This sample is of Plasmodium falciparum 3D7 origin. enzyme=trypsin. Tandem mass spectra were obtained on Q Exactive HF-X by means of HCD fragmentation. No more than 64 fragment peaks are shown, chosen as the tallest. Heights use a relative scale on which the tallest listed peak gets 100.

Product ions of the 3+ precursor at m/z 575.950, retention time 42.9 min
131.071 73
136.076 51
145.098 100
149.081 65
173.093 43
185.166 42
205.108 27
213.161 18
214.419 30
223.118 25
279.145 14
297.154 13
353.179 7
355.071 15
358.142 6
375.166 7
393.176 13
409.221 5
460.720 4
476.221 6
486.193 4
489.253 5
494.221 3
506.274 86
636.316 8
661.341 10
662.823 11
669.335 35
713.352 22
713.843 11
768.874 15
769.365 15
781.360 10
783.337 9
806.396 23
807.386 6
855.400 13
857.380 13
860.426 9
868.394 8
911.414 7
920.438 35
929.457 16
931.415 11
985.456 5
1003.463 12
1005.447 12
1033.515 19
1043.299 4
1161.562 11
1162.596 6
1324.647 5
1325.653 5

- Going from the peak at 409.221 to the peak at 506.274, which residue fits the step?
  With a residue mass of 97.053, proline (P) matches the gap of 97.053.

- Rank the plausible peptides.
    TAQTYQINHYPSFR (confidence 99%)

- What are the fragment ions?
  409.22 y3 | 506.27 y4 | 669.34 y5 | 460.72 y7++ | 1033.52 y8 | 1161.56 y9 | 1324.65 y10 | 662.82 y10++ | 713.35 y11++ | 173.09 b2 | 806.40 b7 | 920.44 b8 | 489.25 y4-NH3 | 768.87 y12-NH3++ | 145.10 a2 | 375.17 int QTY-H2O | 393.18 int QTY | 136.08 Imm-Y | 1325.65 y10 isotope